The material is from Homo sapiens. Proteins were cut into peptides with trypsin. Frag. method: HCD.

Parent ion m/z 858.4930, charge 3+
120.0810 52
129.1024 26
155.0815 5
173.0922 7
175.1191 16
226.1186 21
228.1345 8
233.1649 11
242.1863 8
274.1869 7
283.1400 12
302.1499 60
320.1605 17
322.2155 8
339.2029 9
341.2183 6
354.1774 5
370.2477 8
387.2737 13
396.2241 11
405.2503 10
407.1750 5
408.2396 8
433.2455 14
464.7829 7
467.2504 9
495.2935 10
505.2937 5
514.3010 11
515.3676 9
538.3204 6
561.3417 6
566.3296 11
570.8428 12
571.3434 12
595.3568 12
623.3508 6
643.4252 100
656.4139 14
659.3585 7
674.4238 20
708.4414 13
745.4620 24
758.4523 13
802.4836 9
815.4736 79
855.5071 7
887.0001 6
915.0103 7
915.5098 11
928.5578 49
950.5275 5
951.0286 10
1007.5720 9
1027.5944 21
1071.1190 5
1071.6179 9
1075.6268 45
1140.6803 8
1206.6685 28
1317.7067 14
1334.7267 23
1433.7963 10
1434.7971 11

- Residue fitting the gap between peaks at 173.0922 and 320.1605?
  The observed gap, 147.0683, agrees with the residue mass of phenylalanine (F), 147.0684.

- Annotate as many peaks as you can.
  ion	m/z
immonium F	120.0810
b2-18	155.0815
b2	173.0922
y1	175.1191
int(PQ)	226.1186
int(VQ)	228.1345
int(LK)	242.1863
y2	274.1869
int(GPQ)	283.1400
b3-18	302.1499
b3	320.1605
y6^2	322.2155
int(PQL)	339.2029
int(QLV)	341.2183
int(AGPQ)	354.1774
y3-17	370.2477
y3	387.2737
int(GPQL)	396.2241
a4	405.2503
int(QMF)	407.1750
y8^2	408.2396
b4	433.2455
y9^2	464.7829
b10-18^2	505.2937
b10^2	514.3010
y4	515.3676
y10^2	538.3204
b5	561.3417
int(PQLVQ)	566.3296
b11^2	570.8428
b11^2 13C	571.3434
y6	643.4252
b6-18	656.4139
y12-17^2	659.3585
b6	674.4238
b7	745.4620
y7	758.4523
b8	802.4836
y8	815.4736
y17^2	915.0103
y17^2 13C	915.5098
y9	928.5578
y18^2	950.5275
y18^2 13C	951.0286
b10	1027.5944
y20^2	1071.1190
y20^2 13C	1071.6179
y10	1075.6268
b11	1140.6803
y11	1206.6685
y12-17	1317.7067
y12	1334.7267
y13	1433.7963
y13 13C	1434.7971

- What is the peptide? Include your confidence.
  1) ATFLKLAGPQLVQMFIGDGAKLVR 0.99

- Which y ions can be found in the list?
  y1, y2, y3, y4, y6, y7, y8, y9, y10, y11, y12, y13, y17, y18 and y20.